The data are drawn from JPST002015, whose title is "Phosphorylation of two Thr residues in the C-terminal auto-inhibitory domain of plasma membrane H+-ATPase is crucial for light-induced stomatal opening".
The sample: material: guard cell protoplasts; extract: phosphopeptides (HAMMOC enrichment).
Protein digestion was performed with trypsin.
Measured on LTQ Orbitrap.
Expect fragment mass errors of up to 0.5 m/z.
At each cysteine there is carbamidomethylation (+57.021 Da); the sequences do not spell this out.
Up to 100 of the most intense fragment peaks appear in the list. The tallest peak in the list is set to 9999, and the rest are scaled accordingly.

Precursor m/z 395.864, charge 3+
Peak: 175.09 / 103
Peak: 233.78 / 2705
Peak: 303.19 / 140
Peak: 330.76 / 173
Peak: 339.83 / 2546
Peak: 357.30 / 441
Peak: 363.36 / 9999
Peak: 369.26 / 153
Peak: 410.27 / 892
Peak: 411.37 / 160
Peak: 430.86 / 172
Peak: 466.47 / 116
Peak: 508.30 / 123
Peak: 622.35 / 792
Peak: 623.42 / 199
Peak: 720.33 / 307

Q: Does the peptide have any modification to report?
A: Yes, the peptide is modified: phosphorylation on S4.

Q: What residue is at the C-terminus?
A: R, arginine.

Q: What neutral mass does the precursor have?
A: The value is 1184.570 Da, the product of (m/z − 1.00728) and 3.

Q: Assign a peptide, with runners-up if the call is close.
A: ARLS(ph)PDYKR 0.99

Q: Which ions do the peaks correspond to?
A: y3++ 233.78, y5++ 339.83, b4 508.30, b6 720.33, b4-H3PO4 410.27, b6-H3PO4 622.35, parent-H3PO4+++ 363.36, b4-H3PO4 M+1 411.37, b6-H3PO4 M+1 623.42

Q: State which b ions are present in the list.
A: b4 and b6.

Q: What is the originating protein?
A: Serine/arginine-rich splicing factor RS41 (RS41, P92966), residues 236 to 244; it is shared, with other genes numbering 2.

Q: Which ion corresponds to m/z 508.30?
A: m/z 508.30 is labelled b4, which refers to the first 4 residues (ARLS), charge 1+.